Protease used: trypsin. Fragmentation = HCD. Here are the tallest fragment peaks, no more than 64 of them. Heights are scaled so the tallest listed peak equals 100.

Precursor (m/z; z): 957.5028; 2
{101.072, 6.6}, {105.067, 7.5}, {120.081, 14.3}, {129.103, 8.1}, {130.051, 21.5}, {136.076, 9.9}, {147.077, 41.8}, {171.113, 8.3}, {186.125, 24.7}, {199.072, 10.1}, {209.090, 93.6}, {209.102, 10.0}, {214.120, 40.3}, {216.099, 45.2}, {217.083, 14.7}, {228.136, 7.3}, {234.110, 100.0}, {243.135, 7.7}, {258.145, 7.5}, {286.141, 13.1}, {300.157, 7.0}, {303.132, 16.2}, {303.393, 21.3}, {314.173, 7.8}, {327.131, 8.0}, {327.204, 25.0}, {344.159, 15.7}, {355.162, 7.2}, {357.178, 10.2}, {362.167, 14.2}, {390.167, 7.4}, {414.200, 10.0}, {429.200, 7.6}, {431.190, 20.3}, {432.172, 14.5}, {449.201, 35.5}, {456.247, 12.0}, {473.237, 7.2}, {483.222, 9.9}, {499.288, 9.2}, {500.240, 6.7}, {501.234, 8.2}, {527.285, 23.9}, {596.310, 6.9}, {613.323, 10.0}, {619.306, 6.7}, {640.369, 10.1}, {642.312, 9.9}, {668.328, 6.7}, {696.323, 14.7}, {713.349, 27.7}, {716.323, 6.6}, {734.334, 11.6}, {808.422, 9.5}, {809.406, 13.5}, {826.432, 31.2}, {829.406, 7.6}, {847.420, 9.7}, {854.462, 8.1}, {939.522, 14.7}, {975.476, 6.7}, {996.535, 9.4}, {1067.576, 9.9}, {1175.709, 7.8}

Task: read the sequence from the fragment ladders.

A precursor at m/z 957.5028 with charge 2+ means a neutral mass of 1912.991 Da.

y ladder, read from the C-terminal end, beginning with water plus a proton (19.018):
y1 147.077: +128.059 = Q
y2 234.110: +87.033 = S
y3 362.167: +128.057 = Q
y4 449.201: +87.034 = S
y6 619.306: +170.105 = a gap that fits A + V, or G + L/I (order open)
y7 734.334: +115.028 = D
y8 847.420: +113.086 = L/I
y ion 975.476: +128.056 = a gap that fits Q, or A + G (order open)
Taking the last y ion from MH+ leaves 938.52 = residues left unassigned

b ions in order from the N-terminus, measured from a proton (1.007):
b2 214.120: +213.113 = a gap that fits G + R, or N + V (order open)
b3 327.204: +113.084 = L/I
b4 456.247: +129.043 = E
b5 527.285: +71.038 = A
b6 642.312: +115.027 = D
b7 713.349: +71.037 = A
b8 826.432: +113.083 = L/I
b9 939.522: +113.090 = L/I
b10 996.535: +57.013 = G
b11 1067.576: +71.041 = A

Reading, N- to C-terminus: (213.113 Da)LEADALLGALD(170.105 Da)SQSQ (unresolved stretches are given as masses). Any L could be I.

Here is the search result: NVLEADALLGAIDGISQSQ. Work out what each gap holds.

213.113: NV, 213.111 by calculation
170.105: GI, 170.106 by calculation
Calculated mass 1912.974 Da; observed 1912.991 Da.

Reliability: 0.99
Peak identities:
mz,ion
101.07,imm Q
130.05,y_1-17
147.08,y_1
171.11,internal-LG
186.13,a_2
214.12,b_2
216.10,y_2-18
217.08,y_2-17
234.11,y_2
243.14,internal-LE
258.15,internal-GIS
286.14,internal-IDG
300.16,internal-DAL
303.13,internal-SQS
314.17,internal-LEA
327.20,b_3
344.16,y_3-18
357.18,internal-GAID
362.17,y_3
429.20,internal-LEAD
431.19,y_4-18
432.17,y_4-17
449.20,y_4
456.25,b_4
499.29,a_5
527.29,b_5
619.31,y_6
642.31,b_6
696.32,b_7-17
713.35,b_7
716.32,y_7-18
734.33,y_7
808.42,b_8-18
809.41,b_8-17
826.43,b_8
829.41,y_8-18
847.42,y_8
939.52,b_9
975.48,y_10
996.54,b_10
1067.58,b_11